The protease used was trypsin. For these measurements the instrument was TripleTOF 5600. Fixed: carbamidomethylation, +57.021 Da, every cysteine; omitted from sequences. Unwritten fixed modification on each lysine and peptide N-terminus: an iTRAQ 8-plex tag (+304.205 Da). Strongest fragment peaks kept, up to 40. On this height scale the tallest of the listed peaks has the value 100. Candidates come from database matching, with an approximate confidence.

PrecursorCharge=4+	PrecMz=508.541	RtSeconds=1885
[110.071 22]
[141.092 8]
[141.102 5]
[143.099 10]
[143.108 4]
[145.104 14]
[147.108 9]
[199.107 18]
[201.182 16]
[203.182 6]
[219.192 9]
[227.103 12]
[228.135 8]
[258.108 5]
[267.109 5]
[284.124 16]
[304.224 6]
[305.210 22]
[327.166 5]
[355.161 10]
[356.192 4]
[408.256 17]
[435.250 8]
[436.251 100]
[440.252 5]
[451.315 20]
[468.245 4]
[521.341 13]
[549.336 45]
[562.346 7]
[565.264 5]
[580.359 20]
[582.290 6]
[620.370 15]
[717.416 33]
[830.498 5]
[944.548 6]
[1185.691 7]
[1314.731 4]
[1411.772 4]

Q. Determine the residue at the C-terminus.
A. K = lysine.

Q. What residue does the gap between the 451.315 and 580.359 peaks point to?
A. The match is glutamate (E): gap 129.044, residue mass 129.043.

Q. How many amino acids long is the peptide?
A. Peptide length = 13 residues.

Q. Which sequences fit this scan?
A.
1) MLAPEGALNIHEK: very strong, 99%

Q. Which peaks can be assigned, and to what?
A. 451.315 y1, 580.359 y2, 830.498 y4, 944.548 y5, 1185.691 y8, 1411.772 y10, 436.251 b1, 549.336 b2, 620.370 b3, 717.416 b4, 1314.731 b10, 562.346 y2-H2O, 408.256 a1, 521.341 a2, 199.107 PE-CO internal, 227.103 PE internal, 228.135 LN internal, 258.108 EGA internal, 267.109 HE internal, 284.124 PEG internal, 355.161 APEG internal, 356.192 GALN internal, 468.245 PEGAL internal, 110.071 immonium H, 305.210 cleaved tag

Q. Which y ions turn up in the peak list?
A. y1, y2, y4, y5, y8 and y10.